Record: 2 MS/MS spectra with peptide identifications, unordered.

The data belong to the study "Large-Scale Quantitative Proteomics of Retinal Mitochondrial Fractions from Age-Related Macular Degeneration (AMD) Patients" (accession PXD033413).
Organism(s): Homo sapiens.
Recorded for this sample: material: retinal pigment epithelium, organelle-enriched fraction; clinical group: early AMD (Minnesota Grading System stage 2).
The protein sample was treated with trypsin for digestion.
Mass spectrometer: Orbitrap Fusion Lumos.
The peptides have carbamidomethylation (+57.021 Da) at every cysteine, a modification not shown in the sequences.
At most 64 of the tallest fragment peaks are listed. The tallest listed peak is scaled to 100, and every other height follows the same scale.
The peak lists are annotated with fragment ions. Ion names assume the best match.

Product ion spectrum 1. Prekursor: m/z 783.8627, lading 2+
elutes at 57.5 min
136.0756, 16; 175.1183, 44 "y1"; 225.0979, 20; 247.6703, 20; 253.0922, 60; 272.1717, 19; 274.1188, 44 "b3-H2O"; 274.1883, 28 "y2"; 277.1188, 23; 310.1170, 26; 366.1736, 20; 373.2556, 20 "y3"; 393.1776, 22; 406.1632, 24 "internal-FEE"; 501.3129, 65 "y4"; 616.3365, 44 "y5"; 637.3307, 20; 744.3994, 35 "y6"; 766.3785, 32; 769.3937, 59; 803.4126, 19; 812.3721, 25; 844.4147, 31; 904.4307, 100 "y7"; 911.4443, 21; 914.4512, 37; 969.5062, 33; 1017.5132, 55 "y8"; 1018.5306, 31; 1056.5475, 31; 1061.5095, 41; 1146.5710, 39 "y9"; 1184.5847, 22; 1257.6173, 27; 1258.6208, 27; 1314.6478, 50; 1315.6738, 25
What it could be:
#1 GSFEELCQN(+0.98)QVVR (0.98)
PTMs: deamidation on N9; Species: Homo sapiens

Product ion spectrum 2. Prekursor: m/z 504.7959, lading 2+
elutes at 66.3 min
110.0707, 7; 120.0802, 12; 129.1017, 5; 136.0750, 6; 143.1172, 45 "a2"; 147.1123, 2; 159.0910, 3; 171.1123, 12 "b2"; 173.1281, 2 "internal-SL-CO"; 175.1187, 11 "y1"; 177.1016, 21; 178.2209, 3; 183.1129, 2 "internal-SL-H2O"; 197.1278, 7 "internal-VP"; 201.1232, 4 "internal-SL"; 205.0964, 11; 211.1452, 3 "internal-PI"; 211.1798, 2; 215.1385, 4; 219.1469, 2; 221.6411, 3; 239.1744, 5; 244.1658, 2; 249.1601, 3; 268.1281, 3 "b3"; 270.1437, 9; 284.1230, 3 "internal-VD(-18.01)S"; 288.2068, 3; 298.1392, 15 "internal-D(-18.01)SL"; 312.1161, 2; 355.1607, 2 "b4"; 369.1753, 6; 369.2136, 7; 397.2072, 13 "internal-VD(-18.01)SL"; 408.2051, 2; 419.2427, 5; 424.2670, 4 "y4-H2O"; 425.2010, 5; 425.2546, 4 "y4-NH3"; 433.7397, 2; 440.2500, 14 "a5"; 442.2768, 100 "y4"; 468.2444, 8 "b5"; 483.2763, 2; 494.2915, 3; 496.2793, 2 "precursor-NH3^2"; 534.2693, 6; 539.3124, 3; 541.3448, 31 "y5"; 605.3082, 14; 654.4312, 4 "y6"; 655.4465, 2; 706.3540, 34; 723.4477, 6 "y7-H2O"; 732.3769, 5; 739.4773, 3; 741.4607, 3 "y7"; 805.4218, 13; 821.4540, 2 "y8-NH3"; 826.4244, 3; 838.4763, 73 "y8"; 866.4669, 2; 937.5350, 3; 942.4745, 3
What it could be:
#1 AVD(-18.01)SLVPIGR (0.85)
#2 AVDS(-18.01)LVPIGR (0.05)
The fragments leave the site open.
PTMs: dehydration on D3; Species: Homo sapiens